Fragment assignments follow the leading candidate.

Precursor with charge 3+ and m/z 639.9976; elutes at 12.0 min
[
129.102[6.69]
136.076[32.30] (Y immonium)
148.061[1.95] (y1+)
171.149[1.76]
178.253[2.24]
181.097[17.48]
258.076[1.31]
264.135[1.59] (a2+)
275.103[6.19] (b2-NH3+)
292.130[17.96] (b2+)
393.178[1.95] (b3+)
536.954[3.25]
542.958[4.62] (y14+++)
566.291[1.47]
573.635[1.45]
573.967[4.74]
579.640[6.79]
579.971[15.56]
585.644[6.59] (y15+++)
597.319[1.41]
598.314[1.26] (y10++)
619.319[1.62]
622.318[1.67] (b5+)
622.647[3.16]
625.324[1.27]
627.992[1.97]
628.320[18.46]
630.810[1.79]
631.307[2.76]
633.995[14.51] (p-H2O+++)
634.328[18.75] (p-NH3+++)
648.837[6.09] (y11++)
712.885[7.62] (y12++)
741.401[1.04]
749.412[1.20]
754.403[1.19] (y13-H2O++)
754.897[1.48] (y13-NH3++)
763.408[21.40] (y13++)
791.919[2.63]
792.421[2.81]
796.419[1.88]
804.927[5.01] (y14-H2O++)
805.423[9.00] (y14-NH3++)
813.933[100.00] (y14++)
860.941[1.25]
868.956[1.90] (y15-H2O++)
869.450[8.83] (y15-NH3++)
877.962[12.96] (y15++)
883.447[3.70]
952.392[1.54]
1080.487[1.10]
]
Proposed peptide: YQTTKTNKARRSTSFE
ID confidence: very likely
Chemical formula: C81H132N26O28 | Matched intensity: 72% | Bond coverage: 7 of 15 | Source protein: Band 4.1-like protein 5 (EPB41L5, Q9HCM4) | Location: 353-368 | Protein's organism: Homo sapiens | Residues whose order the peaks leave open: N7-F15

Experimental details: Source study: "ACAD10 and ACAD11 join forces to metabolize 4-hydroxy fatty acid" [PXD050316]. The sample material stems from Homo sapiens. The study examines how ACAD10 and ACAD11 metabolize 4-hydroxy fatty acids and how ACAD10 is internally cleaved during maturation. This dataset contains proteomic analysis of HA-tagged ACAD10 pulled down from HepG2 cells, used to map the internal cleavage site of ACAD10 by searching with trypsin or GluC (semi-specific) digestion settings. Sample details: material: cell lysate affinity pull-down; extract: anti-HA pull-down. Digest: Glu-C. Instrument = Orbitrap Fusion Lumos; fragmentation = HCD.